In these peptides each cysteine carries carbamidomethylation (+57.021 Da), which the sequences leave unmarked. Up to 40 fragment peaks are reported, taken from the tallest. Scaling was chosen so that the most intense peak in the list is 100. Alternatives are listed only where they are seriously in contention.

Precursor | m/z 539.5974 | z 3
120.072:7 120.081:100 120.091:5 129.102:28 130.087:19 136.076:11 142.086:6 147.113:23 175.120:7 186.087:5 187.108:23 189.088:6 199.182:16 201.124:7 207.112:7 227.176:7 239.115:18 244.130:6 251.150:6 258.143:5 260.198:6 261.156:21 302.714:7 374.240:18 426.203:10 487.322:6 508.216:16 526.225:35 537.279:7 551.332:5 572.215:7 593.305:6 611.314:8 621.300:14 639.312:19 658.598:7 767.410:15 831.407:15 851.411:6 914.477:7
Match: HTTADIFSEM(ox)AHIK
Confidence: 0.90
Next best: none
Theoretical neutral mass: 1615.7664 Da | Precursor error: +2.4 ppm | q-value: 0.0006 | Species: Caenorhabditis elegans | Precursor neutral mass: 1615.770 Da
Fragment annotation:
147.113 → y1 +K
260.198 → y2 +I
831.407 → y7
239.115 → b2 +HT
526.225 → b5 +TAD
639.312 → b6 +I
129.102 → y1-18
130.087 → y1-17
551.332 → y5-64
767.410 → y7-64
914.477 → y8-64
537.279 → y9-18^2+
508.216 → b5-18
621.300 → b6-18
611.314 → a6
251.150 → int HI
120.081 → imm. F

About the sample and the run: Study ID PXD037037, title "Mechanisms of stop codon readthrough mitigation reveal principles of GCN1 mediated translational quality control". Species in the dataset: Caenorhabditis elegans and Homo sapiens. Protein digestion was performed with trypsin. Run on Q Exactive HF, fragmented with HCD.